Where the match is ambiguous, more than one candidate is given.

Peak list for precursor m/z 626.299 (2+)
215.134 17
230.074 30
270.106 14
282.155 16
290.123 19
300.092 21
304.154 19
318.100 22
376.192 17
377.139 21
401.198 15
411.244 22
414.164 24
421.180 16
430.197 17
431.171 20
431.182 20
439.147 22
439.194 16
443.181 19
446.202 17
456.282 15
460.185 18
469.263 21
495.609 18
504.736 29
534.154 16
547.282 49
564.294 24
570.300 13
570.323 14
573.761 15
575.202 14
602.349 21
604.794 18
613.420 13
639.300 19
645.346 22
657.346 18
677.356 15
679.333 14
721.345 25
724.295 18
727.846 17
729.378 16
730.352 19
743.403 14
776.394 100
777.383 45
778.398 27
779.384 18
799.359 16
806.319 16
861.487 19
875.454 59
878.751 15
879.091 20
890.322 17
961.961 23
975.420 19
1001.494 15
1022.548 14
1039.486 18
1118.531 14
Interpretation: NDFVMVLEER (0.90)
Mods: none
Elemental formula: C54H86N14O18S
Theoretical neutral mass: 1250.5965 Da
Share of listed intensity explained: 19%
Cleavages seen: 5 of 9
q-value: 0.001
Neutral mass: 1250.583 Da
Order not fixed by the main ion series: N1-D2, V6-E8, E9-R10
Ion assignments: 776.394: y6+, 875.454: y7+, 230.074: b2+, 645.346: y5+, 377.139: b3+, 304.154: y2+

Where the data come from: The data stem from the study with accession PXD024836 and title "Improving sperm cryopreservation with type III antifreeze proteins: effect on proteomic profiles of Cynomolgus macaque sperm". Recorded for this sample: organism: Macaca fascicularis; material: sperm. Protein cleavage by trypsin. Spectra from timsTOF Pro.